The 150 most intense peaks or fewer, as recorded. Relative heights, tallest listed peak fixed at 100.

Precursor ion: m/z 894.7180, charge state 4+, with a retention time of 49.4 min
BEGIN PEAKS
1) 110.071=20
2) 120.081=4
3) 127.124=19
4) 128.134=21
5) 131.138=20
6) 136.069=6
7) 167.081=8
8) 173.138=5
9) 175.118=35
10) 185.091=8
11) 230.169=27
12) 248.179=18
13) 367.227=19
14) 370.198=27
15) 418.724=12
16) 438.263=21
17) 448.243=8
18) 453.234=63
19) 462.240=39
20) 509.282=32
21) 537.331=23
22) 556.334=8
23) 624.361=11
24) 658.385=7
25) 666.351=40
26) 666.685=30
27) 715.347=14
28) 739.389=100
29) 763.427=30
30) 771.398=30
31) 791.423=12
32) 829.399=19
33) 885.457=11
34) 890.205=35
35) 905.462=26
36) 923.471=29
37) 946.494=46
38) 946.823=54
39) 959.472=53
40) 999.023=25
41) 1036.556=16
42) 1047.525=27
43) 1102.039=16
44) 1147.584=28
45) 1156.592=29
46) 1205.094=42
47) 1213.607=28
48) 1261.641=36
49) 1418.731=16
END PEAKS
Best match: [+229.1629]-HAVSDPSILDSLDLNEDEREVLINNINRR, probability 0.99
Molecular formula: C148[13C]4H252N45[15N]O53; Theoretical neutral mass: 3574.8542 Da; Precursor mass error: -3.2 ppm; Share of listed intensity explained: 84%; Backbone bonds with an ion: 14 of 28; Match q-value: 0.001; Source protein: Eukaryotic translation initiation factor 2 subunit 1 (EIF2S1, P05198); Species: Homo sapiens; Order not fixed by the main ion series: L9-D10, S11-D13, L14-N15, E16-D17, E18-E20, V21-R28
Assignments: 175.118 y(1) +R, 556.334 y(9)++, 763.427 y(12)++ +ERE, 509.282 y(12)+++, 885.457 y(14)++ +ED, 999.023 y(16)++ +LN, 666.351 y(16)+++, 1156.592 y(19)++ +SLD, 771.398 y(19)+++, 946.494 y(24)+++, 367.227 b(1) +[+229.1629]-H, 438.263 b(2) +A, 537.331 b(3) +V, 624.361 b(4) +S, 739.389 b(5) +D, 370.198 b(5)++, 418.724 b(6)++ +P, 923.471 b(7) +S, 462.240 b(7)++, 1036.556 b(8) +I, 1047.525 y(17)-H2O++, 1147.584 y(19)-H2O++, 1205.094 y(20)-H2O++, 1261.641 y(21)-H2O++, 905.462 b(7)-H2O, 453.234 b(7)-H2O++, 890.205 precursor-H2O++++, 167.081 internal PS-H2O, 185.091 internal PS, 110.071 imm H, 230.169 whole tag, 127.124 reporter, 128.134 reporter, 131.138 reporter, 666.685 y(16)+++ isotope, 946.823 y(24)+++ isotope

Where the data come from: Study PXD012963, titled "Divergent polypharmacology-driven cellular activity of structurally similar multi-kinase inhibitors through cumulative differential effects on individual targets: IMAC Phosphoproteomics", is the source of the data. Sample species: Homo sapiens. The study compares two structurally related multi-kinase inhibitors, foretinib and cabozantinib, in lung cancer cells to explain their different anticancer activity. This dataset holds IMAC phosphoproteomics of H1155 cells treated with either drug or DMSO in duplicate, with all six samples combined in one TMT 6-plex pool and split into fractions. Sample conditions: strain: NCI-H1155; material: cells; health: lung cancer cell line; dose: 1 µM; time: 3 h; extract: IMAC phosphopeptide enrichment; tmt channels: DMSO vehicle, foretinib, cabozantinib (duplicates each). The digesting enzyme was trypsin. Run on Q Exactive.